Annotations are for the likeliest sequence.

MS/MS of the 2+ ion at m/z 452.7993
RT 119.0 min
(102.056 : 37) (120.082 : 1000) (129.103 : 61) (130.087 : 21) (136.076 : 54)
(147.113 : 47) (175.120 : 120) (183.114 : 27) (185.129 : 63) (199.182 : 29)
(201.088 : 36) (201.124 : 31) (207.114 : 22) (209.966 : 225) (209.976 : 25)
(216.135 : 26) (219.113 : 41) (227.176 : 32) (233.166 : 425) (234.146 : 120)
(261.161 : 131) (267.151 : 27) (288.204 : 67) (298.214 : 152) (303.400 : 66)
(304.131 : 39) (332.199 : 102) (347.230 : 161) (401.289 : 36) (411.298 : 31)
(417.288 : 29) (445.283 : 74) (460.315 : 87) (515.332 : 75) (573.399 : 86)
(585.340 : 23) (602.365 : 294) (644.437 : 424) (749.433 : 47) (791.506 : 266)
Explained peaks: y1+ at 147.113, y2+ at 234.146, y3+ at 347.230, y4+ at 460.315, y5+ at 573.399, y6+ at 644.437, y7+ at 791.506, b2+ at 261.161, b3+ at 332.199, b4+ at 445.283, y1-H2O+ at 129.103, y1-NH3+ at 130.087, y2-H2O+ at 216.135, a2+ at 233.166, a4+ at 417.288, int(LS-H2O) at 183.114, int(AL) at 185.129, int(LI-CO) at 199.182, int(LS) at 201.124, int(FA) at 219.113, int(LI) at 227.176, int(ALI) at 298.214, int(ALIL) at 411.298, immonium F at 120.082
Proposed sequence: IFALILSK (prob. 99%)
Modifications: none
Formula: C45H77N9O10
Theoretical neutral mass: 903.5793 Da
Precursor mass error: +5.2 ppm
Bond coverage: 7 of 7
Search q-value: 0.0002
Source protein: Su(P) protein (mPges2, O77287)
Protein's organism: Drosophila melanogaster
Neutral mass: 903.584 Da
Stretches of unproven order: none

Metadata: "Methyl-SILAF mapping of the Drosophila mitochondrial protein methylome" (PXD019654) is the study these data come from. Origin (species): Drosophila melanogaster. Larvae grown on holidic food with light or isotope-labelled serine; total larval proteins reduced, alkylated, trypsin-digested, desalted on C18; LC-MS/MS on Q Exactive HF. For digestion, trypsin was used. Acquired with HCD fragmentation.